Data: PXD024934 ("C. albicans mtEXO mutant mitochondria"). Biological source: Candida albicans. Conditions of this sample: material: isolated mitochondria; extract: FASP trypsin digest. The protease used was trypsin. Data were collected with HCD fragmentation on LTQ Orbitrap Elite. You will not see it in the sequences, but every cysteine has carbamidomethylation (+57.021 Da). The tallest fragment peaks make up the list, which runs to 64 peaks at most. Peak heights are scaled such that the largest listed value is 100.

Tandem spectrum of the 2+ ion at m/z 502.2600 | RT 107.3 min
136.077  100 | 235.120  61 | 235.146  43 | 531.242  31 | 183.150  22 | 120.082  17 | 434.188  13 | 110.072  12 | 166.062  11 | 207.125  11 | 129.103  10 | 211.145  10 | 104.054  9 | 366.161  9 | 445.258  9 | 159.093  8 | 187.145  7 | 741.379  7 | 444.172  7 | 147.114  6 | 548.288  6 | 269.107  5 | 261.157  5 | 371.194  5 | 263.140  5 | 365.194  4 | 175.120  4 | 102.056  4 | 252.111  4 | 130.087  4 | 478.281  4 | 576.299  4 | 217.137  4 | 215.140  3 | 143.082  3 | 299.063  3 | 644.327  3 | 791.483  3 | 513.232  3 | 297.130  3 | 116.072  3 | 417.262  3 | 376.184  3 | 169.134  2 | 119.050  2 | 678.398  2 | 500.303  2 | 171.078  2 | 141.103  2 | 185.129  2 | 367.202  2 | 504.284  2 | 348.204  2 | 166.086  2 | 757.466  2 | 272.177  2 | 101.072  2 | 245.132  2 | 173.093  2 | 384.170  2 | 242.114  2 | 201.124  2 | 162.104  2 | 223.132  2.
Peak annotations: 104.054 = M immonium, 110.072 = H immonium, 120.082 = F immonium, 136.077 = Y immonium, 166.086 = y1, 183.150 = int PL-CO, 207.125 = int PH-CO, 211.145 = int PL, 235.120 = int PH, 235.146 = a2, 245.132 = b2-H2O, 263.140 = b2, 269.107 = int HM, 297.130 = y2, 348.204 = int LPH, 366.161 = int PHM, 371.194 = y6 2+, 434.188 = y3, 445.258 = int PLPH, 513.232 = y4-H2O, 531.242 = y4, 576.299 = int PLPHM, 644.327 = y5, 741.379 = y6
Top candidate: VYPLPHMF - confident
PTMs: none | Molecular formula: C50H70N10O10S | Explained intensity: 73% | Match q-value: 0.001 | Neutral mass: 1002.505 Da | Specificity: one end was not made by the enzyme